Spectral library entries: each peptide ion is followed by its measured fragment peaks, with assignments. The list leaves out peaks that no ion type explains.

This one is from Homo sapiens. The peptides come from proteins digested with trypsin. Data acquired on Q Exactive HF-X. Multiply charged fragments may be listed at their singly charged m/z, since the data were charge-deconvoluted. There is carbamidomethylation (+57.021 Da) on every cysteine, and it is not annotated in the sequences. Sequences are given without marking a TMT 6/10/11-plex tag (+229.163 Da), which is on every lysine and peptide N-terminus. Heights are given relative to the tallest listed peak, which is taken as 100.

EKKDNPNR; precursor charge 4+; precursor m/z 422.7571
102.055	2	E immonium
112.087	8	R-NH3 immonium
158.093	7	y1-NH3
175.119	37	y1
230.171	36	tag ion
359.213	2	b1
369.188	3	y3-NH3
386.215	3	y3
396.924	27	b4+++
443.939	2	y7+++
483.231	4	y4-NH3
486.775	2	y6++
500.258	23	y4
505.302	4	b7+++
651.903	2	b5++
1274.806	8	a5
1302.801	32	b5
1688.008	100	p
Confidence: 0.99

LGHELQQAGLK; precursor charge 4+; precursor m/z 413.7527
101.071	16	Q immonium
102.055	9	E immonium
110.072	10	H immonium
230.171	71	tag ion
242.151	3	int LQ
257.125	2	int QQ
315.260	50	a1
343.255	95	b1
376.277	77	y1
381.230	1	b5-H2O++
400.277	8	b2
454.265	13	b6++
489.361	14	y2
509.341	17	a3
537.336	44	b3
546.383	28	y3
617.420	2	y4
638.384	19	a4
666.379	100	b4
751.470	10	a5
779.463	53	b5
1018.556	3	b7-NH3
Confidence: 0.99